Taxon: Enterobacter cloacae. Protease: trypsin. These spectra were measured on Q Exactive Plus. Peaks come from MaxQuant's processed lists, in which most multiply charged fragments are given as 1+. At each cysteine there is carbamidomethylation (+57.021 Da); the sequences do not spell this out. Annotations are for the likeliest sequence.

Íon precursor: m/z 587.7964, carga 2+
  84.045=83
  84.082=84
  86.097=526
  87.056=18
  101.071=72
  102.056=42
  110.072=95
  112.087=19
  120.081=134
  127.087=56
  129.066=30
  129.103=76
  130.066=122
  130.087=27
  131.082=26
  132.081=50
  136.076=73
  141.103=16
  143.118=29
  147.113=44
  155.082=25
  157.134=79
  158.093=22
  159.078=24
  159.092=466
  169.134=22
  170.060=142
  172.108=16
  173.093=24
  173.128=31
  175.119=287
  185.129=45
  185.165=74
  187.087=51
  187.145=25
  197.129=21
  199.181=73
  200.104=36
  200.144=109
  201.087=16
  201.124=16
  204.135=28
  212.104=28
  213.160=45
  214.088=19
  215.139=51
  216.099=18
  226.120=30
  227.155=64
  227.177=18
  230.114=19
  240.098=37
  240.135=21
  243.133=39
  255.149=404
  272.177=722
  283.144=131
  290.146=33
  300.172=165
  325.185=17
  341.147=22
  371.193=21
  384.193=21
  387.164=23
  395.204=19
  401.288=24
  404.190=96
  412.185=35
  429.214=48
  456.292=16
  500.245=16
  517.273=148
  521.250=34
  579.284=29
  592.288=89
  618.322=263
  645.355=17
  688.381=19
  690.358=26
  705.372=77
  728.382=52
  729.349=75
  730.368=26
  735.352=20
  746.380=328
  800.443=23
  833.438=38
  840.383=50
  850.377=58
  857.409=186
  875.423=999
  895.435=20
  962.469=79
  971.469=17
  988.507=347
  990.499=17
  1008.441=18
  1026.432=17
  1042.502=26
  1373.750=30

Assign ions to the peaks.
* 175.119 = y1 +R
* 290.146 = y2 +D
* 404.190 = y3 +N
* 517.273 = y4 +L
* 618.322 = y5 +T
* 746.380 = y6 +Q
* 875.423 = y7 +E
* 988.507 = y8 +L
* 300.172 = b2 +WL
* 429.214 = b3 +E
* 158.093 = y1-NH3
* 387.164 = y3-NH3
* 500.245 = y4-NH3
* 729.349 = y6-NH3
* 857.409 = y7-H2O
* 272.177 = a2
* 579.284 = p-NH3++
* 187.145 = int(TL-CO)
* 197.129 = int(TL-H2O)
* 212.104 = int(QT-H2O)
* 215.139 = int(TL)
* 230.114 = int(QT)
* 243.133 = int(LE)
* 371.193 = int(LEQ)
* 84.045 = Imm-E-H2O
* 86.097 = Imm-L/I
* 87.056 = Imm-N
* 101.071 = Imm-Q
* 102.056 = Imm-E
* 112.087 = Imm-R-NH3
* 159.092 = Imm-W

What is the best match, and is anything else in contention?
WLEQTLNDR (0.99)

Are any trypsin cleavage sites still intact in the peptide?
No site was missed.

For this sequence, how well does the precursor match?
Calculated m/z 587.7962 implies an error of +0.3 ppm.